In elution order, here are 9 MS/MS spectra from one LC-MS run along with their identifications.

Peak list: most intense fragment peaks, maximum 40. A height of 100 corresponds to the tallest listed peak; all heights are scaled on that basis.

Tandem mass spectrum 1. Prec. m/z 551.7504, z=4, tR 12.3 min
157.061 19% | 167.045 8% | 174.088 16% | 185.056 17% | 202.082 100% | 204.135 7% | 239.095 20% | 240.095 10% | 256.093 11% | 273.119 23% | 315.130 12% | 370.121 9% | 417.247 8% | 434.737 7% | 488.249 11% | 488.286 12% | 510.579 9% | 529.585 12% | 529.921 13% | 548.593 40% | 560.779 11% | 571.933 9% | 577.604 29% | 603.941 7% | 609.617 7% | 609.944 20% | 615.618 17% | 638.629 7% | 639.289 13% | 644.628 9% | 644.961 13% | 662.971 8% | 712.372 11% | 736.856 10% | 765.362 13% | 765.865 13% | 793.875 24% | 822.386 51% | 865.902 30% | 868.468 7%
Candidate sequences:
#1 SNASNSGGGGTGHHDGVSHAAAAGK: 0.99
Explained intensity: 76%
Cleavages seen: 14 of 24
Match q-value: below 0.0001
Measured neutral mass: 2202.972 Da
Stretches of unproven order: S1-N2, G10-H13, H14-D15, G16-V17, S18-H19, G24-K25
Ions assigned: a2 at 174.088, b2-NH3 at 185.056, b2 at 202.082, y2 at 204.135, b3-NH3 at 256.093, b3 at 273.119, y5 at 417.247, y10(2+) at 434.737, y6 at 488.286, y17(3+) at 510.579, y18(3+) at 529.585, y18(3+) iso1 at 529.921, y19(3+) at 548.593, y12(2+) at 560.779, y20(3+) at 577.604, y21(3+) at 615.618, y22(3+) at 644.628, y22(3+) iso1 at 644.961, y8 at 712.372, y16(2+) at 736.856, y17(2+) at 765.362, y17(2+) iso1 at 765.865, y18(2+) at 793.875, y19(2+) at 822.386, y20(2+) at 865.902, y10 at 868.468

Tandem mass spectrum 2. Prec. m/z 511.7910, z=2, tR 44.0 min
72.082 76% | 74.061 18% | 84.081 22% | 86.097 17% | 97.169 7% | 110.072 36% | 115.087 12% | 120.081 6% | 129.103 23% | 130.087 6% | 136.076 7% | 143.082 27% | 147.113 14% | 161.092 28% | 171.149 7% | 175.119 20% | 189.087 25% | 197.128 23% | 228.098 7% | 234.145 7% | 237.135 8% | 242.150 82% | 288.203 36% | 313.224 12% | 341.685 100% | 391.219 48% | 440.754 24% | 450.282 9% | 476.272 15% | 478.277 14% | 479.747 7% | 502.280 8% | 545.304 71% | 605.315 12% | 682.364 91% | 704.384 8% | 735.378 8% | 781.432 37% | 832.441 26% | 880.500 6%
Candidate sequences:
#1 AAVVHGAELR: 0.99
Explained intensity: 73%
Cleavages seen: 7 of 9
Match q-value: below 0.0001
Measured neutral mass: 1021.567 Da
Stretches of unproven order: G6-E8
Ions assigned: immonium V at 72.082, immonium L/I at 86.097, immonium H at 110.072, a2 at 115.087, b2 at 143.082, y1 at 175.119, internal-VH at 237.135, b3 at 242.150, y2 at 288.203, y6(2+) at 341.685, y7(2+) at 391.219, y8(2+) at 440.754, a5 at 450.282, y9(2+) at 476.272, b5 at 478.277, y5 at 545.304, y6 at 682.364, b8 at 735.378, y7 at 781.432, y8 at 880.500

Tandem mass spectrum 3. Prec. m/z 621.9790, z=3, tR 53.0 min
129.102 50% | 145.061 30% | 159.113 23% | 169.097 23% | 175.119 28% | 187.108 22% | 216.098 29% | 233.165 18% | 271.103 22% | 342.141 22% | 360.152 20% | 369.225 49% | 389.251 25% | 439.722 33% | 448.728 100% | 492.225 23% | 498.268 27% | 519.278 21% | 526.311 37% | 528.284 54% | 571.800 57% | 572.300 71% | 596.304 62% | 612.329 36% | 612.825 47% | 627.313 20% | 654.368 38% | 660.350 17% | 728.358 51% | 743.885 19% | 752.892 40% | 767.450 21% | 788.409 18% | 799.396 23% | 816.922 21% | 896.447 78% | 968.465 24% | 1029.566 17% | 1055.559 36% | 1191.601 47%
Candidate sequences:
#1 SGSGAGQKPPTPATEEPPR: 0.99
Explained intensity: 56%
Cleavages seen: 13 of 18
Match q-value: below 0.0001
Measured neutral mass: 1862.915 Da
Stretches of unproven order: S1-G2, G6-Q7, P9-T11
Ions assigned: b2 at 145.061, internal-PA at 169.097, y1 at 175.119, internal-SGA at 216.098, b4-H2O at 271.103, b5-H2O at 342.141, b5 at 360.152, y3 at 369.225, y8-H2O(2+) at 439.722, y8(2+) at 448.728, y4 at 498.268, y11(2+) at 596.304, y5 at 627.313, y12(2+) at 660.350, y6 at 728.358, y14-H2O(2+) at 743.885, y14(2+) at 752.892, y15(2+) at 788.409, y7 at 799.396, y16(2+) at 816.922, y8 at 896.447, y11 at 1191.601

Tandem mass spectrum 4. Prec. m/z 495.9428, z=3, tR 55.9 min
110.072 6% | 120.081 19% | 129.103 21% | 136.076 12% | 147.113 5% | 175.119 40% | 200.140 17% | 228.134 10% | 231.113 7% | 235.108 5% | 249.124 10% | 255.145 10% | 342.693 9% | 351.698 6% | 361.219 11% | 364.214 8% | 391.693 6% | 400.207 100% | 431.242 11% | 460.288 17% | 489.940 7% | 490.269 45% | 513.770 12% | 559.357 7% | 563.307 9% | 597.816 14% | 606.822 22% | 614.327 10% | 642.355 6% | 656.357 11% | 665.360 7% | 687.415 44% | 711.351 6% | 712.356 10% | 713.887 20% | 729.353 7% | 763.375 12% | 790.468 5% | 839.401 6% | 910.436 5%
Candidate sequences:
#1 RLREEDGAVVSVR: 0.99
Explained intensity: 64%
Cleavages seen: 8 of 12
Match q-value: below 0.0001
Measured neutral mass: 1484.807 Da
Stretches of unproven order: L2-E5, G7-A8
Ions assigned: y1 at 175.119, internal-GAV at 228.134, b5(2+) at 342.693, y3 at 361.219, b6-NH3(2+) at 391.693, b6(2+) at 400.207, y4 at 460.288, precursor-H2O(3+) at 489.940, precursor-NH3(3+) at 490.269, b9(2+) at 513.770, y5 at 559.357, b10(2+) at 563.307, b11-H2O(2+) at 597.816, b11(2+) at 606.822, b12(2+) at 656.357, y12(2+) at 665.360, y7 at 687.415, b7-NH3 at 839.401, b8-NH3 at 910.436

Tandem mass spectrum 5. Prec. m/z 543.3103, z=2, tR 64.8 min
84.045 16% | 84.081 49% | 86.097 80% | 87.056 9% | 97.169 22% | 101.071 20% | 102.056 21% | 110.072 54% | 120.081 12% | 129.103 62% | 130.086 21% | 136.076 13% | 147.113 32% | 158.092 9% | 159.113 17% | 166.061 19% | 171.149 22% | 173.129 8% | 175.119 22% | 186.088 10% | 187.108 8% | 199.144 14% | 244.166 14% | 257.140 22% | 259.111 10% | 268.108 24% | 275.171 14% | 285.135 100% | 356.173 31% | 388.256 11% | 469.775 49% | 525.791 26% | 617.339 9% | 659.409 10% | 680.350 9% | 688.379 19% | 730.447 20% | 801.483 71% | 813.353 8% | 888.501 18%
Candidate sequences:
#1 FHAAATVLQK: 0.99
Explained intensity: 68%
Cleavages seen: 7 of 9
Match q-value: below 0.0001
Measured neutral mass: 1084.606 Da
Stretches of unproven order: A5-V7
Ions assigned: immonium Q-NH3 at 84.045, immonium K-NH3 at 84.081, immonium L/I at 86.097, immonium Q at 101.071, immonium H at 110.072, immonium F at 120.081, y1-H2O at 129.103, y1-NH3 at 130.086, y1 at 147.113, a2 at 257.140, y2 at 275.171, b2 at 285.135, b3 at 356.173, y3 at 388.256, y9(2+) at 469.775, y6 at 659.409, b7-H2O at 680.350, y7 at 730.447, y8 at 801.483

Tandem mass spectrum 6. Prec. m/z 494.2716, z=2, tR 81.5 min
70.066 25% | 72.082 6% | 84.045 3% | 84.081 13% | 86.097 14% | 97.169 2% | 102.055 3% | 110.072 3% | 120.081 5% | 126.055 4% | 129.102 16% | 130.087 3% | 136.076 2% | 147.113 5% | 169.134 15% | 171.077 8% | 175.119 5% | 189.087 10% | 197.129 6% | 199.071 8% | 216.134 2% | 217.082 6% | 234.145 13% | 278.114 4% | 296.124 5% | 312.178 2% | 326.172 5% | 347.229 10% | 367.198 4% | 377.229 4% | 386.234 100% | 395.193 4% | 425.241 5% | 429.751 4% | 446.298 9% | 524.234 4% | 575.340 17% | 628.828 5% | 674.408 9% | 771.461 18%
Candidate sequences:
#1 ESPVEVISK: 0.99
Explained intensity: 88%
Cleavages seen: 8 of 8
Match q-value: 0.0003
Measured neutral mass: 986.529 Da
Stretches of unproven order: none
Ions assigned: immonium P at 70.066, immonium V at 72.082, immonium E-H2O at 84.045, immonium K-NH3 at 84.081, immonium L/I at 86.097, a1 at 102.055, y1-H2O at 129.102, y1-NH3 at 130.087, y1 at 147.113, internal-PV-CO at 169.134, a2 at 189.087, internal-PV at 197.129, b2-H2O at 199.071, y2-H2O at 216.134, b2 at 217.082, y2 at 234.145, b3-H2O at 296.124, internal-PVE at 326.172, y3 at 347.229, y7-H2O(2+) at 377.229, y7(2+) at 386.234, b4-H2O at 395.193, internal-PVEV at 425.241, y8(2+) at 429.751, y4 at 446.298, b5-H2O at 524.234, y5 at 575.340, y6 at 674.408, y7 at 771.461

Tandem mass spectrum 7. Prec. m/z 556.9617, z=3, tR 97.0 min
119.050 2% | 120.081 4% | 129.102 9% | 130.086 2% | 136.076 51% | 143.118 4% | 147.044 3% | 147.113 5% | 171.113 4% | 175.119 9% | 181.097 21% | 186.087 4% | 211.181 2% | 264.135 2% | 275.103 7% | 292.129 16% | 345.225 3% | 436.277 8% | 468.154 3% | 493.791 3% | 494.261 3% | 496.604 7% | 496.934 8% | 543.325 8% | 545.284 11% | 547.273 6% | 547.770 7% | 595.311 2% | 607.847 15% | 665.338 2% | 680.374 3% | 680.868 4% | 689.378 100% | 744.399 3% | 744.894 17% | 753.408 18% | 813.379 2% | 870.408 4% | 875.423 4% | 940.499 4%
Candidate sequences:
#1 YQYEVDRIKEAVR: 0.99
Explained intensity: 71%
Cleavages seen: 8 of 12
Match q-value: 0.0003
Measured neutral mass: 1667.863 Da
Stretches of unproven order: R7-E10, A11-V12
Ions assigned: immonium Y at 136.076, internal-AV-CO at 143.118, internal-AV at 171.113, y1 at 175.119, a2 at 264.135, b2-NH3 at 275.103, b2 at 292.129, y3 at 345.225, y7(2+) at 436.277, y8(2+) at 493.791, y9(2+) at 543.325, y10(2+) at 607.847, y11-H2O(2+) at 680.374, y11-NH3(2+) at 680.868, y11(2+) at 689.378, y12-H2O(2+) at 744.399, y12-NH3(2+) at 744.894, y12(2+) at 753.408

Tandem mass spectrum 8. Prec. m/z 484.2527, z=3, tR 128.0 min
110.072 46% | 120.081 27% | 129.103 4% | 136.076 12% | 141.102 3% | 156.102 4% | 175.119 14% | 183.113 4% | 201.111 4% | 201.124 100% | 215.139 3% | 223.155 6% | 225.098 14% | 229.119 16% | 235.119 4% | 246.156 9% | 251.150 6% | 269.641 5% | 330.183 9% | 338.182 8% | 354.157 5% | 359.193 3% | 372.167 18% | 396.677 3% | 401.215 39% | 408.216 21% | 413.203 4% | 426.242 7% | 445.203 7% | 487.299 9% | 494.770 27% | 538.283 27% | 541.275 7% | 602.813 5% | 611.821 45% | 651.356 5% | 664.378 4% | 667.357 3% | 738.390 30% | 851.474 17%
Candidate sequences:
#1 DIFSHISLHPER: 0.99
Explained intensity: 81%
Cleavages seen: 9 of 11
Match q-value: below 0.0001
Measured neutral mass: 1449.736 Da
Stretches of unproven order: D1-I2, P10-E11
Ions assigned: immonium H at 110.072, immonium F at 120.081, y1 at 175.119, y3(2+) at 201.111, a2 at 201.124, internal-HI-CO at 223.155, internal-SH at 225.098, b2 at 229.119, internal-HP at 235.119, internal-HI at 251.150, y4(2+) at 269.641, internal-SHI at 338.182, internal-FSH-H2O at 354.157, y9(3+) at 359.193, internal-FSH at 372.167, y3 at 401.215, y10(3+) at 408.216, y7(2+) at 426.242, y8(2+) at 494.770, y10-H2O(2+) at 602.813, y10(2+) at 611.821, y5 at 651.356, y6 at 738.390, y7 at 851.474

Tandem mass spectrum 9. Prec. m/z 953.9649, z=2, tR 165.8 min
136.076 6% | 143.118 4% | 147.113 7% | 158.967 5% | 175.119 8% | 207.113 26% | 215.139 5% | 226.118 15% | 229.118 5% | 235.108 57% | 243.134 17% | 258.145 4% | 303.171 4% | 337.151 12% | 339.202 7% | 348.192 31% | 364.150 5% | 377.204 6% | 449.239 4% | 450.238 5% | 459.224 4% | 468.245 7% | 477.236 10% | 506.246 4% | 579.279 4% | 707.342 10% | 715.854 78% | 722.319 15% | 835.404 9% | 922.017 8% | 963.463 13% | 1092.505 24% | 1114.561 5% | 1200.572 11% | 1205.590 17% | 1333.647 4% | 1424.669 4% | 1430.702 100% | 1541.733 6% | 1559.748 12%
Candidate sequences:
#1 SFIEPQLEQLSEETEK: 0.99
Explained intensity: 85%
Cleavages seen: 12 of 15
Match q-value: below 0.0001
Measured neutral mass: 1905.915 Da
Stretches of unproven order: S1-F2, S11-E12, T14-E15
Ions assigned: y1 at 147.113, a2 at 207.113, internal-IE-CO at 215.139, internal-PQ at 226.118, b2 at 235.108, internal-IE at 243.134, y2-H2O at 258.145, internal-PQL at 339.202, b3 at 348.192, y3 at 377.204, a4 at 449.239, b4-H2O at 459.224, internal-IEPQ at 468.245, b4 at 477.236, y4 at 506.246, y12-NH3(2+) at 707.342, y12(2+) at 715.854, y6 at 722.319, y7 at 835.404, y8 at 963.463, y9 at 1092.505, y10 at 1205.590, y11 at 1333.647, y12 at 1430.702, y13-H2O at 1541.733, y13 at 1559.748

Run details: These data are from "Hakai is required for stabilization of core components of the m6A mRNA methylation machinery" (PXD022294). Origin (species): Drosophila melanogaster. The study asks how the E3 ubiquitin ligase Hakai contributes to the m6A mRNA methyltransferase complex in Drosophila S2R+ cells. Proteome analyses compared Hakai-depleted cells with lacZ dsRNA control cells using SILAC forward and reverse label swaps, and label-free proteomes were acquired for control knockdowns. Proteins were cut into peptides with trypsin. Acquisition: HCD on Q Exactive Plus.